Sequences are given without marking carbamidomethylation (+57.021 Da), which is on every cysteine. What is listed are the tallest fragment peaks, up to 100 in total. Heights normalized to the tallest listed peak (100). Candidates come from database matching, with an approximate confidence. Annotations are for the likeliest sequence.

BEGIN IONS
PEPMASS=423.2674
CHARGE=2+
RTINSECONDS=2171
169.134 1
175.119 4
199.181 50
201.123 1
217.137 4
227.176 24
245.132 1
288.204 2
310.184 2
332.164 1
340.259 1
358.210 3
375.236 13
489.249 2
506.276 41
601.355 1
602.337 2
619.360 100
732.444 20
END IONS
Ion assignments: 175.119 = y1 +R | 288.204 = y2 +L | 375.236 = y3 +S | 506.276 = y4 +M | 619.360 = y5 +I | 310.184 = y5^2 | 732.444 = y6 +L | 227.176 = b2 +LL | 340.259 = b3 +I | 358.210 = y3-NH3 | 489.249 = y4-NH3 | 601.355 = y5-H2O | 602.337 = y5-NH3 | 199.181 = a2 | 201.123 = internal-SL | 217.137 = internal-IM-CO | 245.132 = internal-IM | 332.164 = internal-IMS
Top hit: LLIMSLR (99%)
Formula: C38H72N10O9S | Error: -0.2 ppm | Explained intensity: 100% | Bond coverage: 6 of 6 | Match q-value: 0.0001 | Species: Ferrimicrobium acidiphilum

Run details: Organism: Ferrimicrobium acidiphilum DSM 19497. Cells lysed in 1% SDS with sonication, reduced with TCEP, alkylated with iodoacetamide, chloroform-methanol precipitated, trypsin digested, SepPak cleaned, basic reverse phase fractionated into 12 fractions; nano C18 LC on Orbitrap Fusion, DDA HCD. Recorded for this sample: strain: DSM 19497; material: cells. Digestion: trypsin. Mass spectrometer Orbitrap Fusion, fragmentation HCD.